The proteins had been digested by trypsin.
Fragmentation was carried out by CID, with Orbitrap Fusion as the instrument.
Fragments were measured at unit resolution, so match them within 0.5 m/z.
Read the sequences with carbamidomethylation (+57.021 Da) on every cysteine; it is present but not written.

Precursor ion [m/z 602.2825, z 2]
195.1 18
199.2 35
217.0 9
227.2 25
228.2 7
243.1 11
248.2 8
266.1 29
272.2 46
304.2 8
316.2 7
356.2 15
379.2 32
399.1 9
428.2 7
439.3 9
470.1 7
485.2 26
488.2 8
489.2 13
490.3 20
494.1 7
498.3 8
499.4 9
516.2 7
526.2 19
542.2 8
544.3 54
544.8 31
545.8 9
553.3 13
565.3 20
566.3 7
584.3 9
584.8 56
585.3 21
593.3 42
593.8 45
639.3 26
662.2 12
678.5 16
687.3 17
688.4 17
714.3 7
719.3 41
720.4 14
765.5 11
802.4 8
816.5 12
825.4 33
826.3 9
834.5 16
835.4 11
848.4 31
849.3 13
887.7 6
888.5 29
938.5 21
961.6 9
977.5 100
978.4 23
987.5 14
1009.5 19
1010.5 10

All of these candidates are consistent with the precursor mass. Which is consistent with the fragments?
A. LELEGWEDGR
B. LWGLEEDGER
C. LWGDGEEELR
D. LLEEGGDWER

The answer is D. b and y ions with a match: 9 for A, 3 for B, 1 for C and 13 for D.

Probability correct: 99%
Annotated peaks:
199.2: a2+
227.2: b2+
304.2: y2+
356.2: b3+
485.2: b4+
489.2: y8++
490.3: y3+
542.2: b5+
593.3: precursor-H2O++
662.2: y5+
714.3: b7+
719.3: y6+
720.4: y6+ M+1
848.4: y7+
849.3: y7+ M+1
977.5: y8+
978.4: y8+ M+1